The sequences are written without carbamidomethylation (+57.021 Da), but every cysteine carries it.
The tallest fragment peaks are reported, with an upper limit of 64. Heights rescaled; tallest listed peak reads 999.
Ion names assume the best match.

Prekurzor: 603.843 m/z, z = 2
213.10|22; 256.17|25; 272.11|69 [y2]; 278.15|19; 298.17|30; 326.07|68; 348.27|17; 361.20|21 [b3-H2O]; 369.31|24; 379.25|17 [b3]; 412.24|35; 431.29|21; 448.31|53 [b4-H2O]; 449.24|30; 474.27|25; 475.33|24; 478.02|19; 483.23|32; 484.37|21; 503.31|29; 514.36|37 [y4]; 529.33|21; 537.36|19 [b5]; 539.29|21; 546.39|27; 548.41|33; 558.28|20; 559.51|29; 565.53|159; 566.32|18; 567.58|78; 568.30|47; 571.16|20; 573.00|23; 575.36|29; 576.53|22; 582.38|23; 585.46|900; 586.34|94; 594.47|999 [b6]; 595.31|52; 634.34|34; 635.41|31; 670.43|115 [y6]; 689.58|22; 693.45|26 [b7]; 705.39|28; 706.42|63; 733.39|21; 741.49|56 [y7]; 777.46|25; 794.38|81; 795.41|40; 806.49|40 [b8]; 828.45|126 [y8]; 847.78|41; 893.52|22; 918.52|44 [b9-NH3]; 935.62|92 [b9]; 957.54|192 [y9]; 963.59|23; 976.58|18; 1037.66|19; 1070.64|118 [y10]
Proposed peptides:
#1 K[Label:13C(6)15N(2)]LESAGVIESR[Label:13C(6)15N(4)], 0.99
Modified residues: a heavy SILAC label on K1 and a heavy SILAC label on R11; Monoisotopic mass: 1205.6735 Da; Backbone bonds with an ion: 9 of 10; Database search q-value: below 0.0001; Protein: Global transcriptional regulator CodY (codY, A6QGF5); Taxon: Staphylococcus aureus; Order taken from the database: S10-R11

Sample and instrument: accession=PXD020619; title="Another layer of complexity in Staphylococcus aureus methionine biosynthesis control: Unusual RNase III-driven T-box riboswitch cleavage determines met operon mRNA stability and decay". The sample under study is from Staphylococcus aureus subsp. aureus str. Newman. Digestion of the proteins employed trypsin. Fragmentation technique: CID. Fragment masses are of low resolution, good to about 0.5 m/z.